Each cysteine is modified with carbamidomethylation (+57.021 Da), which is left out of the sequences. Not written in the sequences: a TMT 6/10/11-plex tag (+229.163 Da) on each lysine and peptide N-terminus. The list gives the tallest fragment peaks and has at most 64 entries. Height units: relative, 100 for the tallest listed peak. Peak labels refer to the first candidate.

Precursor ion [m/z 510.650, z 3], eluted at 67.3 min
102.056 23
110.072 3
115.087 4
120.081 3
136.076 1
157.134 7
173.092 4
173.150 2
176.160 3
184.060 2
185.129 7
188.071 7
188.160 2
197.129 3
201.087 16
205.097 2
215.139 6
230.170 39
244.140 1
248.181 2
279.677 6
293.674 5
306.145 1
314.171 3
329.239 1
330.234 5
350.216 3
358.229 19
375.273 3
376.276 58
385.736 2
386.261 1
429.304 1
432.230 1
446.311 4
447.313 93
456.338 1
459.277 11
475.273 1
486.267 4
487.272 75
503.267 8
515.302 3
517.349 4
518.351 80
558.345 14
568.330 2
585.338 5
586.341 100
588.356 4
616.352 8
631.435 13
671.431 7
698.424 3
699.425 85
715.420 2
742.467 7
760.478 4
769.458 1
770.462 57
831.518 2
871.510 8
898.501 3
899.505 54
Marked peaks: 376.276: y1; 447.313: y2; 518.351: y3; 631.435: y4; 760.478: y5; 831.518: y6; 358.229: b1; 487.272: b2; 586.341: b3; 699.425: b4; 770.462: b5; 899.505: b6; 429.304: y2-H2O; 742.467: y5-H2O; 568.330: b3-H2O; 330.234: a1; 459.277: a2; 558.345: a3; 671.431: a4; 871.510: a6; 157.134: int. LA-CO; 173.092: int. AE-CO; 185.129: int. LA; 201.087: int. AE; 314.171: int. LAE; 102.056: immonium E; 230.170: cleaved tag
Ranked matches: {"QEVLAELAAK": "near certain, 99%"}
Mods: only the fixed ones
Monoisotopic mass: 1528.9230 Da
Explained intensity: 87%
Cleavages seen: 9 of 9
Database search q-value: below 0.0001
Source protein: Alanine aminotransferase 1 (Gpt, Q8QZR5)
Protein positions: 380-389
Organism: Mus musculus
Residues whose order the peaks leave open: none

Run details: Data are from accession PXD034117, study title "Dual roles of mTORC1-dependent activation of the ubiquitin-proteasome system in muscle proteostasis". Sample organism: Mus musculus. Protease for the digest: trypsin. Data acquired on Q Exactive HF.